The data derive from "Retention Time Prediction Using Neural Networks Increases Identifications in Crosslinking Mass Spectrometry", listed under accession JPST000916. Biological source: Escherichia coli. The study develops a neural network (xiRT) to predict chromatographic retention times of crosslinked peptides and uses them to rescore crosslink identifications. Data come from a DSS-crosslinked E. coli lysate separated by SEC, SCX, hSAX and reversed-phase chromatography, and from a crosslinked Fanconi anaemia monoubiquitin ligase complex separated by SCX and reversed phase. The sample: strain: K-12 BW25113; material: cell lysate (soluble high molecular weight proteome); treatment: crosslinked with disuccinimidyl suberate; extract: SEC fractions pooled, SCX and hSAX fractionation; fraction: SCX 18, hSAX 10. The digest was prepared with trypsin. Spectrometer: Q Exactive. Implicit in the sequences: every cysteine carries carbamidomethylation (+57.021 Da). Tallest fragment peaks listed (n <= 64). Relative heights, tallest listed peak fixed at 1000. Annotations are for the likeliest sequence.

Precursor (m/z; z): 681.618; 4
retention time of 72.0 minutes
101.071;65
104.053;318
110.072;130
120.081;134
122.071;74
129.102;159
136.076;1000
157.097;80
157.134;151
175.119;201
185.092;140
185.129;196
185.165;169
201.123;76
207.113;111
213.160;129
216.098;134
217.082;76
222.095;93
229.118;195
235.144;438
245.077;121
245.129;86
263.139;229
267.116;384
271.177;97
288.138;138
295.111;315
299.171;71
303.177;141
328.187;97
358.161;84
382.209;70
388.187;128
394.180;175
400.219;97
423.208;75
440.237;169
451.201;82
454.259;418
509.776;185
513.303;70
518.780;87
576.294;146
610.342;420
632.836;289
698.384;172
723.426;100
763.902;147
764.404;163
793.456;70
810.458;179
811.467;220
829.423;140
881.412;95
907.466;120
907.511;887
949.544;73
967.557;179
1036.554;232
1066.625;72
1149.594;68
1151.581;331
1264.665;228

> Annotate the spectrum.
175.119 y1 | 303.177 y2 | 440.237 y3 | 610.342 y5 | 723.426 y6 | 810.458 y7 | 907.511 y8 | 454.259 y8++ | 1036.554 y9 | 518.780 y9++ | 1151.581 y10 | 576.294 y10++ | 1264.665 y11 | 632.836 y11++ | 763.902 y13++ | 829.423 y14++ | 907.466 y16++ | 185.129 b2 | 400.219 b4 | 513.303 b5 | 698.384 b8 | 811.467 b9 | 967.557 b11 | 1066.625 b12 | 423.208 y3-NH3 | 509.776 y9-H2O++ | 382.209 b4-H2O | 793.456 b9-H2O | 949.544 b11-H2O | 157.134 a2 | 129.102 internal VG-CO | 157.097 internal VG | 185.092 internal PS | 185.165 internal LV-CO | 201.123 internal SI | 213.160 internal LV | 216.098 internal SQ | 217.082 internal DE-CO | 229.118 internal LD | 235.144 internal YV-CO | 245.077 internal DE | 263.139 internal YV | 267.116 internal MY-CO | 288.138 internal GVM | 295.111 internal MY | 299.171 internal QIG | 328.187 internal VLD | 358.161 internal LDE | 394.180 internal VMY | 451.201 internal GVMY | 101.071 Q immonium | 104.053 M immonium | 110.072 H immonium | 136.076 Y immonium | 764.404 y13++ 13C

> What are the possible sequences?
{"LASQIGAGLVGVMYVLDEPSIGLHQR": "99%"}